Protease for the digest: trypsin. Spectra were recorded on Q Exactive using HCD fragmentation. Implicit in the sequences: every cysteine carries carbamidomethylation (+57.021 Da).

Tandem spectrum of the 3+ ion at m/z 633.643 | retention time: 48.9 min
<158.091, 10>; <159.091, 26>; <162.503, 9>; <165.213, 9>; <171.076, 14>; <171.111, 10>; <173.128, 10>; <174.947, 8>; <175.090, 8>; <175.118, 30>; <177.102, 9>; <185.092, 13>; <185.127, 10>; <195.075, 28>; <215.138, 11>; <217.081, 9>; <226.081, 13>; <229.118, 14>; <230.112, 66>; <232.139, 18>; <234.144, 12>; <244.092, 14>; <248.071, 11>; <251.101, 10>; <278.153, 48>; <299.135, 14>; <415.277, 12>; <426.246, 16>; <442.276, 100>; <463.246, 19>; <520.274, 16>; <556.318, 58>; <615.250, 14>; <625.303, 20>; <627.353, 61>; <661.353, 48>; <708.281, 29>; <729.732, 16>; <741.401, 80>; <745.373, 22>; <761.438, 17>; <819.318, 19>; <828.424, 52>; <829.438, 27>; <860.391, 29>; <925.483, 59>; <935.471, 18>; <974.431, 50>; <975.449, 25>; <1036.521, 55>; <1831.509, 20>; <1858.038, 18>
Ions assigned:
ion	m/z
y1 +R	175.118
y2 +G	232.139
y4 +PL	442.276
y5 +N	556.318
y6 +A	627.353
y7 +N	741.401
y8 +S	828.424
y9 +P	925.483
y9^2	463.246
y10^2 +N	520.274
b6	745.373
b7 +D	860.391
b8 +N	974.431
y1-NH3	158.091
b5-NH3	615.250
int(LG)	171.111
int(PS)	185.092
int(ID)	229.118
int(NPS)	299.135
Best hit: KQM(ox)NNIDNPSNANPLGR
Conf.: 99%
Modifications: oxidation on M3
Formula: C76H127N27O28S
Bonds covered: 10 of 16
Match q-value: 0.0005
Observed mass: 1897.907 Da